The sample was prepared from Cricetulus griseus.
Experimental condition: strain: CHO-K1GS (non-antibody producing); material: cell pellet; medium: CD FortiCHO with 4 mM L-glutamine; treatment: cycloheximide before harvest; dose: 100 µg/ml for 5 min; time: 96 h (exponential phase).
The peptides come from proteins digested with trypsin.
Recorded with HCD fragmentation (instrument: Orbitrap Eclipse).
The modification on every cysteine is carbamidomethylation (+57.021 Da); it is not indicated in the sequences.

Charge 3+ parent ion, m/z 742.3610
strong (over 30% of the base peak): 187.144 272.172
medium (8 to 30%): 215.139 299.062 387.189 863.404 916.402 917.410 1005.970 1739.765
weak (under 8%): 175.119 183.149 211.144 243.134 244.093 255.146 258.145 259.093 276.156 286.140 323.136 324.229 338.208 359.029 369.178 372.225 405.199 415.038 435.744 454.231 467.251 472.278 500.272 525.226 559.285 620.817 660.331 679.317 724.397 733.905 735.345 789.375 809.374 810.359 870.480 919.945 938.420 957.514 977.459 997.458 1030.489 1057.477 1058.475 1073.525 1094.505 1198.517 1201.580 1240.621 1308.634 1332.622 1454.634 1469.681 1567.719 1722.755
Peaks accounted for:
y1 +R: 175.119
y2 +P: 272.172
y5 +ATD: 559.285
y6 +T: 660.331
y7 +E: 789.375
y10 +GVQ: 1073.525
y11 +Q: 1201.580
y12 +M: 1332.622
y13 +H: 1469.681
y13^2: 735.345
y16^2 +GAQ: 863.404
y19^2 +GDI: 1005.970
b2 +TL: 215.139
b4 +GD: 387.189
b5 +I: 500.272
b13: 1308.634
b18^2: 919.945
b19^2 +D: 977.459
y2-NH3: 255.146
y19-NH3^2: 997.458
b4-H2O: 369.178
a2: 187.144
a5: 472.278
LGD internal: 286.140
QHMQ internal: 525.226
What it could be:
  TLGDIGAQHMQGVQETATDPR - 0.99
Modified residues: none